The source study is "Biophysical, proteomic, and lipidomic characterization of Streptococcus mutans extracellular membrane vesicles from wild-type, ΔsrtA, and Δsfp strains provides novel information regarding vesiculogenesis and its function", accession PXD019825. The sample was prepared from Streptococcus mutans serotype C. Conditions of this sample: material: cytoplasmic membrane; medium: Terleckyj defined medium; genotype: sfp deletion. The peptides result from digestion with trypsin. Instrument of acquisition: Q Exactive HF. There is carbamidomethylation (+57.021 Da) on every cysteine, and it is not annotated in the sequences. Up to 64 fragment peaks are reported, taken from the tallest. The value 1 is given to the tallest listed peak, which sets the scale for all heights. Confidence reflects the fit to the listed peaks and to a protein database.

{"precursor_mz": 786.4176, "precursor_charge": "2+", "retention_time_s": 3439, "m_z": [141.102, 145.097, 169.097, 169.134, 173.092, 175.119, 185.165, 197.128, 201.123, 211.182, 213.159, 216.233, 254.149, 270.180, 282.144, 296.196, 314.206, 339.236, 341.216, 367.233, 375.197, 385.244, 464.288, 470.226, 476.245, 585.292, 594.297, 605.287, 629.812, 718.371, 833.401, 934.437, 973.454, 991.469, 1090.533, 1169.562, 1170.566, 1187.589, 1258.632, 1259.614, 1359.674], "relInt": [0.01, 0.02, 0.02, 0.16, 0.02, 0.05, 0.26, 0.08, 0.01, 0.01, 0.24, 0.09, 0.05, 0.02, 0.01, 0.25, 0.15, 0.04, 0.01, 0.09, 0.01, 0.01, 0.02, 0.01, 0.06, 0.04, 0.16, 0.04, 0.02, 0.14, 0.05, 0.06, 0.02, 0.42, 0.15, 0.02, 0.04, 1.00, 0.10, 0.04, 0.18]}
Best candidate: LVTAPVGTDLETAER 99%
Molecular formula: C67H114N18O25
Theoretical neutral mass: 1570.8203 Da
Bonds covered: 12 of 14
From protein: Inosine-5'-monophosphate dehydrogenase (guaB, A0AAX1K1D5)
Organism: Streptococcus mutans
Precursor neutral mass: 1570.821 Da
Residues whose order the peaks leave open: L1-V2, A13-E14
Identified fragments: 175.12: y1, 375.20: y3, 476.25: y4, 605.29: y5, 718.37: y6, 833.40: y7, 934.44: y8, 991.47: y9, 1090.53: y10, 1187.59: y11, 594.30: y11²⁺, 1258.63: y12, 629.81: y12²⁺, 1359.67: y13, 213.16: b2, 314.21: b3, 385.24: b4, 973.45: y9-H2O, 1170.57: y11-NH3, 585.29: y11-H2O²⁺, 296.20: b3-H2O, 367.23: b4-H2O, 464.29: b5-H2O, 185.17: a2, 141.10: internal AP-CO, 145.10: internal TA-CO, 169.10: internal AP, 169.13: internal PV-CO, 173.09: internal TA, 197.13: internal PV, 201.12: internal VT, 254.15: internal PVG, 470.23: internal PVGTD